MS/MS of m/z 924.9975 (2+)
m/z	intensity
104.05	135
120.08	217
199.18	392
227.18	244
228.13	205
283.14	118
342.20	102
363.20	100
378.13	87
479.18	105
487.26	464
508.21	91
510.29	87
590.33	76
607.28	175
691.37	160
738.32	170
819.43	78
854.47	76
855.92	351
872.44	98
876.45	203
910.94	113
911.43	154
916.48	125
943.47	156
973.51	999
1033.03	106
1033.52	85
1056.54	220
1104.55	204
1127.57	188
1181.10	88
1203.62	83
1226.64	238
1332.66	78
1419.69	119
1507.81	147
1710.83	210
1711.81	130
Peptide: NLNPAIVASN[+0.9840]GVFFVASK (more likely than not, 80%)
Neutral mass: 1847.980 Da
Assignments:
y8 854.47
y10 +SN[+0.9840] 1056.54
y11 +A 1127.57
y12 +V 1226.64
y15 +PAI 1507.81
b2 +NL 228.13
precursor-17(2+) 916.48
Imm-F 120.08

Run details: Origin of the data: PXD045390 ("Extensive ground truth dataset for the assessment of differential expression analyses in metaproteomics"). Peptides were produced with trypsin as the protease. For these measurements the instrument was Orbitrap Exploris 480 and fragmentation was done by HCD.